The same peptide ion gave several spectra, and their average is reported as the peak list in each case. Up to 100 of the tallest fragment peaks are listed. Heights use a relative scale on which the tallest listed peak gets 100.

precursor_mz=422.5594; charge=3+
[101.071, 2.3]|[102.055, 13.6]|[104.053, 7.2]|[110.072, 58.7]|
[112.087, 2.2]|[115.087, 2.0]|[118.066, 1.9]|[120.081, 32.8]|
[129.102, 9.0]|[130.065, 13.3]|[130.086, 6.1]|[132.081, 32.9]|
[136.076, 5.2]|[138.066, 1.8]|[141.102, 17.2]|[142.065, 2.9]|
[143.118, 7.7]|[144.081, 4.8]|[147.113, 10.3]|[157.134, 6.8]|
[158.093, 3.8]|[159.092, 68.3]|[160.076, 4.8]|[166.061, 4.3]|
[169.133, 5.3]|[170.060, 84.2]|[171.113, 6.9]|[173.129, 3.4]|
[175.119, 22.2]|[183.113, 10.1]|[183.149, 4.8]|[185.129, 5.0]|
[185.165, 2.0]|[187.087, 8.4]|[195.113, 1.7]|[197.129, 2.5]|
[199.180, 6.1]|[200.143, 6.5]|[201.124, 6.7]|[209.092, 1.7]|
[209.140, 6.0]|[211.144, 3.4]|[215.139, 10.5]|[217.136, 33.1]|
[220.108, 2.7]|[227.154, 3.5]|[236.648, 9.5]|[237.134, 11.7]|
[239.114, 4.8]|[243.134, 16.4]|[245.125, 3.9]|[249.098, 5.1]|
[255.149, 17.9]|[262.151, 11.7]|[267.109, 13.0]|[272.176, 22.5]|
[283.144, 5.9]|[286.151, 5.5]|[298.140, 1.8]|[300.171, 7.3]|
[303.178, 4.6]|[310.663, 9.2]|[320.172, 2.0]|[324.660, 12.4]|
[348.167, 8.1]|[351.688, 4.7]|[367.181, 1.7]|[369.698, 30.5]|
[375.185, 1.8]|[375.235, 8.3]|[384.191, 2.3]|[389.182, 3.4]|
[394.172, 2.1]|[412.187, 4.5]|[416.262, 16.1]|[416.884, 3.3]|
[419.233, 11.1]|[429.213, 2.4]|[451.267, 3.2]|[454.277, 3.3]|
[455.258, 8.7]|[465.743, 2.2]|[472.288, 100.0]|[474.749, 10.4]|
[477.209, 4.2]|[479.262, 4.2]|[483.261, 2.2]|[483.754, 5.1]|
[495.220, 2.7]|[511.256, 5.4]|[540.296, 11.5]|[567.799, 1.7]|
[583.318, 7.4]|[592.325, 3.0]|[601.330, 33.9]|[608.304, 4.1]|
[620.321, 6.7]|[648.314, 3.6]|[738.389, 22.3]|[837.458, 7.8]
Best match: WLEVHEPLSR - 99%
Modifications: none
Formula: C58H88N16O16
Explained intensity: 55%
Bond coverage: 9 of 9
Species: Escherichia coli
Residues whose order the peaks leave open: none
Ions assigned: 102.055 E immonium | 110.072 H immonium | 112.087 R-NH3 immonium | 158.093 y1-NH3 | 159.092 W immonium | 173.129 internal LS-CO | 175.119 y1 | 183.113 internal LS-H2O | 183.149 internal PL-CO | 201.124 internal LS | 209.140 internal VH-CO | 211.144 internal PL | 215.139 internal LE-CO | 236.648 y4++ | 237.134 internal VH | 239.114 internal HE-CO | 243.134 internal LE | 245.125 y2-NH3 | 249.098 internal HE-H2O | 262.151 y2 | 267.109 internal HE | 272.176 a2 | 300.171 b2 | 369.698 y6++ | 375.235 y3 | 416.884 precursor-NH3+++ | 419.233 y7++ | 429.213 b3 | 454.277 y4-H2O | 455.258 y4-NH3 | 472.288 y4 | 474.749 y8-H2O++ | 479.262 internal LEVH | 483.754 y8++ | 495.220 internal EVHE | 540.296 y9++ | 583.318 y5-H2O | 601.330 y5 | 738.389 y6 | 837.458 y7

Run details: Organism of origin: Escherichia coli. Frag. method: HCD.